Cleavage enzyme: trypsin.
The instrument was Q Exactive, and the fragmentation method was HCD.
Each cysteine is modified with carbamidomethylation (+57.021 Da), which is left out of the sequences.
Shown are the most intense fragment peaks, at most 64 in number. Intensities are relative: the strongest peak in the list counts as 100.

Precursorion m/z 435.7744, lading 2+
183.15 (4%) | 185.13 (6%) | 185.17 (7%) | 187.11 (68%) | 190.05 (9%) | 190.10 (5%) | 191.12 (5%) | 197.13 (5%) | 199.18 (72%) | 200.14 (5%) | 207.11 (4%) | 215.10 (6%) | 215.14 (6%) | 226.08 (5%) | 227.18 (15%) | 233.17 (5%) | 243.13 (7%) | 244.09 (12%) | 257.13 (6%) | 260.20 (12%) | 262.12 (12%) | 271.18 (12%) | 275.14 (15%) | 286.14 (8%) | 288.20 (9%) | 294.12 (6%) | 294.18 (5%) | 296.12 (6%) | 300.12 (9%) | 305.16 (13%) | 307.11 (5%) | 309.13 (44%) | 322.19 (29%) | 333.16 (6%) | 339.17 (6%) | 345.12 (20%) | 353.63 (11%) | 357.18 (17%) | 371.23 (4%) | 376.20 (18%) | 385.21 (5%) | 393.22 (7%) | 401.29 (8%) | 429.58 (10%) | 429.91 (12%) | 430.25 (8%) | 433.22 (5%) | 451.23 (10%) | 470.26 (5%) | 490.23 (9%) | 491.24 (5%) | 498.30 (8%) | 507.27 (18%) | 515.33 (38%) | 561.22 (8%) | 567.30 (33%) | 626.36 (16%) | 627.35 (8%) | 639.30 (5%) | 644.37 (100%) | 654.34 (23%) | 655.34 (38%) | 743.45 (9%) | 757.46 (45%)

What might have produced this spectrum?
LLENLLR - 98%

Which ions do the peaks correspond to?
288.20 (y2) | 401.29 (y3) | 515.33 (y4) | 644.37 (y5) | 757.46 (y6) | 227.18 (b2) | 470.26 (b4) | 271.18 (y2-17) | 498.30 (y4-17) | 626.36 (y5-18) | 627.35 (y5-17) | 199.18 (a2) | 339.17 (internal-LEN-18) | 357.18 (internal-LEN)

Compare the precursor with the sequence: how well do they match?
Theoretical m/z = 435.7740, thus error = +0.9 ppm.

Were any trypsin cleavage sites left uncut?
No.

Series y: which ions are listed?
y2, y3, y4, y5 and y6.

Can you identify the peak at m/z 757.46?
The annotation at m/z 757.46 is y6, which stands for the last 6 residues (LENLLR), charge 1+.